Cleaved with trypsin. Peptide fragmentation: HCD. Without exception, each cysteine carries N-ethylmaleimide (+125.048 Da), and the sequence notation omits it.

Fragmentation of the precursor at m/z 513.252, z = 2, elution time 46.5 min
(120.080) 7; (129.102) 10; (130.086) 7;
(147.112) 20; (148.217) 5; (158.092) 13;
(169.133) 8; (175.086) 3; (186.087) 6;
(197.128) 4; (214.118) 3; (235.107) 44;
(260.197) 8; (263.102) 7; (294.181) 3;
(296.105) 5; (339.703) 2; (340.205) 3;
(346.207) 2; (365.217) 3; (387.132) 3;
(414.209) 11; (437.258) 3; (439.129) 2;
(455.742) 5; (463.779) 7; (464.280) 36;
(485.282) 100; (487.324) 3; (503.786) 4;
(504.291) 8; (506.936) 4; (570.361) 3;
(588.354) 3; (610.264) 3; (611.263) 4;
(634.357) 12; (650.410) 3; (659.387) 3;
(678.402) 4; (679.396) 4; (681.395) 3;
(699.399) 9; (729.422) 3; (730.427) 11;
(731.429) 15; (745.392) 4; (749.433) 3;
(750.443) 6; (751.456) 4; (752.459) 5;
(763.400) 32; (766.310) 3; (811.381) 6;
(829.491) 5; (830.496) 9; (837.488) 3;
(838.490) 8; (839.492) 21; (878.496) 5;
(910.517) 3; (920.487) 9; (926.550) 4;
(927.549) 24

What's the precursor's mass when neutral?
M = (m/z − 1.00728) × 2 = 1024.489 Da.

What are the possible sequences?
DFEM[Oxidation]QVLK
Certainty: firm, 99%

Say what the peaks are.
a2 at 235.107, y6 at 763.400, y1 at 147.112, y5 at 634.357, y1-H2O at 129.102, y6-CH4SO at 699.399, y2 at 260.197, y1-NH3 at 130.086, b2 at 263.102, imm. F at 120.080, y7++ at 455.742, y6-H2O at 745.392, b6 at 766.310, y4 at 487.324, y5-CH4SO at 570.361

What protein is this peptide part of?
NAD dependent oxidoreductase (Rt10032_c08g3437, A0A511KGB8, Rhodotorula toruloides), residues 146 to 153; it is shared, with other genes numbering 3.

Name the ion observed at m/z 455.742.
What appears at m/z 455.742 is y7++, namely the last 7 residues (FEMQVLK), charge 2+.

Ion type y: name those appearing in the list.
y1, y2, y4, y5, y6 and y7.